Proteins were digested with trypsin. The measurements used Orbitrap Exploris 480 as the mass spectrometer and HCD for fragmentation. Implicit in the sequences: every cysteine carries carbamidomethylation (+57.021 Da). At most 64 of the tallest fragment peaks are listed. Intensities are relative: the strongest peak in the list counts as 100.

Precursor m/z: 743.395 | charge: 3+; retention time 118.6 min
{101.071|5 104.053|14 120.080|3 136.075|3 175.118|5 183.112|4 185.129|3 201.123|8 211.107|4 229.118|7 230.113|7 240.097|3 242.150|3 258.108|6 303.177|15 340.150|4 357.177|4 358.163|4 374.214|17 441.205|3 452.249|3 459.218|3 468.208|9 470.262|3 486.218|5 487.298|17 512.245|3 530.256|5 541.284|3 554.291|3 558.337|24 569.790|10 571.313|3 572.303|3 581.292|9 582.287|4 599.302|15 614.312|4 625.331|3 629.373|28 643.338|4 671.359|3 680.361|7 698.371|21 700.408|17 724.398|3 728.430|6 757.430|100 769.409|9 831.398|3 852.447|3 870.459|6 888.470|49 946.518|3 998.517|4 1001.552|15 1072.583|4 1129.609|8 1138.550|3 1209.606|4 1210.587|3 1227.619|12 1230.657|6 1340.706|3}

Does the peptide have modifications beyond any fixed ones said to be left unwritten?
No, none.

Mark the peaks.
[(175.118, "y1 +R"), (303.177, "y3 +GA"), (374.214, "y4 +A"), (487.298, "y5 +L"), (558.337, "y6 +A"), (629.373, "y7 +A"), (700.408, "y8 +A"), (757.430, "y9 +G"), (888.470, "y10 +M"), (1001.552, "y11 +L"), (1072.583, "y12 +A"), (1129.609, "y13 +G"), (1230.657, "y14 +T"), (229.118, "b2 +EV"), (358.163, "b3 +E"), (486.218, "b4 +Q"), (599.302, "b5 +L"), (698.371, "b6 +V"), (769.409, "b7 +A"), (870.459, "b8 +T"), (998.517, "b9 +Q"), (1227.619, "b12 +TGA"), (1340.706, "b13 +L"), (211.107, "b2-H2O"), (340.150, "b3-H2O"), (468.208, "b4-H2O"), (581.292, "b5-H2O"), (680.361, "b6-H2O"), (852.447, "b8-H2O"), (1209.606, "b12-H2O"), (1210.587, "b12-NH3"), (201.123, "a2"), (185.129, "int. AL"), (230.113, "int. TQ"), (240.097, "int. EQ-H2O"), (242.150, "int. QL"), (258.108, "int. EQ"), (357.177, "int. VEQ"), (470.262, "int. VEQL"), (101.071, "imm. Q"), (104.053, "imm. M")]

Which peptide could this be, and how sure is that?
EVEQLVATQTGALMGAAALAGAR
Probability correct: 0.99

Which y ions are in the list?
y1, y3, y4, y5, y6, y7, y8, y9, y10, y11, y12, y13 and y14.

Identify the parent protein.
5-oxoprolinase subunit A (pxpA, Q1MGG8, Rhizobium johnstonii), residues 83 to 105 (other genes whose proteins hold it: 3).

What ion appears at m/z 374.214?
At m/z 374.214: y4, corresponding to the last 4 residues (AGAR), charge 1+.

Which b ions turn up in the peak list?
b2, b3, b4, b5, b6, b7, b8, b9, b12 and b13.